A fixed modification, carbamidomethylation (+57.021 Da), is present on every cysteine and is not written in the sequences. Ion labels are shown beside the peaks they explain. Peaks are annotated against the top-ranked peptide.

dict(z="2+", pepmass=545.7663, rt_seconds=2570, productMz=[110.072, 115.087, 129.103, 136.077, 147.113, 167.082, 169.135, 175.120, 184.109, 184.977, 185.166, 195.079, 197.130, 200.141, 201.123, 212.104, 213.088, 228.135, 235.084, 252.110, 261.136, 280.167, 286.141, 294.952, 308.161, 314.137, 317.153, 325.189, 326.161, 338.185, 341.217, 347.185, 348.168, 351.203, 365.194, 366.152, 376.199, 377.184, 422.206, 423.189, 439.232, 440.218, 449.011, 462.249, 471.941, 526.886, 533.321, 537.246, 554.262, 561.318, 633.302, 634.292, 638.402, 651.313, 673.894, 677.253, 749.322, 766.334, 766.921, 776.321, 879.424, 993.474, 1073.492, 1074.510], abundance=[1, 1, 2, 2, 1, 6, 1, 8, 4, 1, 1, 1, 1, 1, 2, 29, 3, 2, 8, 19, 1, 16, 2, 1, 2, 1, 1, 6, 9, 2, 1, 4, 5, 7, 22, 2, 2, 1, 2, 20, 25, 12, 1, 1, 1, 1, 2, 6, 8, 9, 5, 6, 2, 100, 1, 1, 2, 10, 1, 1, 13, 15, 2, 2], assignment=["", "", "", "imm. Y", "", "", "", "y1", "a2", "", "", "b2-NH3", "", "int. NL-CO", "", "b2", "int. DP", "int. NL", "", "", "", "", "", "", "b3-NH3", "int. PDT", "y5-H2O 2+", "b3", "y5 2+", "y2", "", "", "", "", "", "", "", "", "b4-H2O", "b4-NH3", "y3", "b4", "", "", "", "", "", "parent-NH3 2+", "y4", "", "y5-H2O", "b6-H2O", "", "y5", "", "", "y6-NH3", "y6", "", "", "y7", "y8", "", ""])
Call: PNLDPDTYR (99%)
Molecular formula: C47H71N13O17
Calculated mass: 1089.5091 Da
Precursor error: +8.2 ppm
Intensity explained: 68%
Protein: Sulfite oxidase, mitochondrial (SUOX, P51687)
Location: 223-231
Precursor neutral mass: 1089.518 Da
Residues the ladder does not order: none

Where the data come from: Origin (species): Homo sapiens. Which fragmentation method? HCD.